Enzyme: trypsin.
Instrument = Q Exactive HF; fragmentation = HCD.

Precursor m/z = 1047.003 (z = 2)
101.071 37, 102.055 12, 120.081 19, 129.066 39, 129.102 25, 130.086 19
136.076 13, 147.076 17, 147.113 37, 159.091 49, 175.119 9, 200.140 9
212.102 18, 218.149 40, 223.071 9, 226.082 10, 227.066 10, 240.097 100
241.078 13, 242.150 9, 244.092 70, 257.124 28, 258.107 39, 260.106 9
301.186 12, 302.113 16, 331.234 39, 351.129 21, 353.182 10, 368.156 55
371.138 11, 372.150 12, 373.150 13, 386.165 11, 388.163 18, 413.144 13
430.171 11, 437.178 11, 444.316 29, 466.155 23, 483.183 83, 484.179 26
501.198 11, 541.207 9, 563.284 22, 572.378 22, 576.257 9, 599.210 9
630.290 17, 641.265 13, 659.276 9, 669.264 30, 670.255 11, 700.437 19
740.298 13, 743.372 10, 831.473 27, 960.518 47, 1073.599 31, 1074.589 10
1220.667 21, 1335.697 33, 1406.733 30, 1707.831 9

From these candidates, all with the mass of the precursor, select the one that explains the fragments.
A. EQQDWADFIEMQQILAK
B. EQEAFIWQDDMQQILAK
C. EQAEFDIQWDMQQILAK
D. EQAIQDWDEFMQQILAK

A
The matched b and y ions number 16 for A, 8 for B, 8 for C and 8 for D.

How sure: high
Assigned peaks: b_2-H2O at 240.097; b_4-H2O at 483.183; internal-QD at 244.092; b_3-H2O at 368.156; imm(W) at 159.091; y_8 at 960.518; y_2 at 218.149; y_3 at 331.234; b_2 at 258.107; imm(Q) at 101.071; y_1 at 147.113; y_11 at 1335.697; y_9 at 1073.599; b_5-H2O at 669.264; y_12 at 1406.733; y_4 at 444.316; internal-QQ at 257.124; y_7 at 831.473; y_1-H2O at 129.102; y_5 at 572.378; y_10 at 1220.667; y_6 at 700.437; y_1-NH3 at 130.086; imm(F) at 120.081; internal-MQQ at 388.163; internal-DW at 302.113; internal-DWA at 373.150; b_6-H2O at 740.298; b_2-NH3 at 241.078; a_1 at 102.055; internal-QQD at 372.150; b_4 at 501.198; internal-QDW at 430.171; b_3 at 386.165; y_14 at 1707.831; internal-MQ at 260.106; internal-QI at 242.150; y_2-H2O at 200.140